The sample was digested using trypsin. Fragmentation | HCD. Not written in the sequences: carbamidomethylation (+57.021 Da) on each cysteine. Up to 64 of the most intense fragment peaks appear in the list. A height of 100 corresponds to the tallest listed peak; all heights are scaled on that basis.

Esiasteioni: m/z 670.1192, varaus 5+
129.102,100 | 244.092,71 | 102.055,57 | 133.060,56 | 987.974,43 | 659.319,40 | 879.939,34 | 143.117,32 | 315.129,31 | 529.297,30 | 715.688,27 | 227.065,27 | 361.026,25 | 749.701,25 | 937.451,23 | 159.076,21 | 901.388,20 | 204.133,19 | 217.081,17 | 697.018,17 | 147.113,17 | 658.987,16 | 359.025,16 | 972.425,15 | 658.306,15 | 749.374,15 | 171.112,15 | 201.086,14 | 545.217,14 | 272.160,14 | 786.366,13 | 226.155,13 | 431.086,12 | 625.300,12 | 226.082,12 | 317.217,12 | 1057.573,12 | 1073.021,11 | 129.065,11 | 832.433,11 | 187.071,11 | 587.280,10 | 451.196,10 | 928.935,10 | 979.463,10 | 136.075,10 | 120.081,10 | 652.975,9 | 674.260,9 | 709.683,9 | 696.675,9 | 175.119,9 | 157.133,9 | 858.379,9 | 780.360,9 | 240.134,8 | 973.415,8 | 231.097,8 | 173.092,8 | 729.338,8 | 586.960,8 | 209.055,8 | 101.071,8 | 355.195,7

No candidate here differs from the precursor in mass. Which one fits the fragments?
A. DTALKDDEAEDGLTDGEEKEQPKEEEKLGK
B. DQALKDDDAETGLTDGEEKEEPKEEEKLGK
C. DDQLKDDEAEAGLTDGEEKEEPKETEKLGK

DQALKDDDAETGLTDGEEKEEPKEEEKLGK, labeled B. Ion matches (b and y): 7 for A, 22 for B and 3 for C.

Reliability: 0.99
Interpreted peaks:
* 147.113 = y(1)
* 204.133 = y(2)
* 317.217 = y(3)
* 832.433 = y(7)
* 1057.573 = y(9)
* 529.297 = y(9)++
* 879.939 = y(15)++
* 586.960 = y(15)+++
* 937.451 = y(16)++
* 625.300 = y(16)+++
* 987.974 = y(17)++
* 658.987 = y(17)+++
* 696.675 = y(18)+++
* 1073.021 = y(19)++
* 715.688 = y(19)+++
* 749.374 = y(20)+++
* 244.092 = b(2)
* 315.129 = b(3)
* 786.366 = b(7)
* 901.388 = b(8)
* 451.196 = b(8)++
* 972.425 = b(9)
* 129.102 = y(1)-H2O
* 928.935 = y(16)-NH3++
* 979.463 = y(17)-NH3++
* 226.082 = b(2)-H2O
* 227.065 = b(2)-NH3
* 143.117 = internal GL-CO
* 159.076 = internal TG
* 171.112 = internal GL
* 173.092 = internal AE-CO
* 187.071 = internal DA
* 201.086 = internal AE
* 217.081 = internal TD
* 226.155 = internal PK
* 231.097 = internal ET
* 272.160 = internal TGL
* 355.195 = internal EPK
* 101.071 = imm(Q)
* 102.055 = imm(E)